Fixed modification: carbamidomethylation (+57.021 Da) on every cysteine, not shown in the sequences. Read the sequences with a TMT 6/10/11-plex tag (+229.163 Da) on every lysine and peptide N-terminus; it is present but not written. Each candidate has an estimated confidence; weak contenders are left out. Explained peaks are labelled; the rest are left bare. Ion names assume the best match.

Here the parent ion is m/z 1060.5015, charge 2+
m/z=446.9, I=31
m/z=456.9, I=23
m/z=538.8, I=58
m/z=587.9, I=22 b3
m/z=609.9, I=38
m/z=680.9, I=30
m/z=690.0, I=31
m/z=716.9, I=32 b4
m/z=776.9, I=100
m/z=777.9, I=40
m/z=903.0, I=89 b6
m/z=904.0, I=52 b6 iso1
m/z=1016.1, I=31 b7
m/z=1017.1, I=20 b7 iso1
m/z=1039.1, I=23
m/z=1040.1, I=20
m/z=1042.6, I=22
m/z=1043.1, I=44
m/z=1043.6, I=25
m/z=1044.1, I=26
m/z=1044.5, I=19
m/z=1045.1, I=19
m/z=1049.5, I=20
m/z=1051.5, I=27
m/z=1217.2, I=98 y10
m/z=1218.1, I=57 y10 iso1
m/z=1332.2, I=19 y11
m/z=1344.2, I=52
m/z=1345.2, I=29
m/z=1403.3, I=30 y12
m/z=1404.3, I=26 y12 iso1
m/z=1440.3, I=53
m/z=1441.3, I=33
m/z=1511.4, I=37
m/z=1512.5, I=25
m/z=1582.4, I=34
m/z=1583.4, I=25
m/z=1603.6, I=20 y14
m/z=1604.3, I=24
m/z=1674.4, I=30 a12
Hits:
* TWAEADLYCSEFSVGR (0.90)
PTMs: only the fixed ones; Molecular formula: C91[13C]4H139N22[15N]O30S; Monoisotopic mass: 2118.9883 Da; Mass error: +0.0 ppm; Taxon: Homo sapiens; Order taken from the database: T1-W2, Y8-R16

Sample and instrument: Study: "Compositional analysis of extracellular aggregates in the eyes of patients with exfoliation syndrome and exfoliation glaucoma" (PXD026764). Material from Homo sapiens was analysed. The sample: material: lens capsule; fraction: 23% acetonitrile elution step. Digested with trypsin. Precursors were fragmented using CID; instrument: Orbitrap Fusion. Fragments were measured at unit resolution, so match them within 0.5 m/z.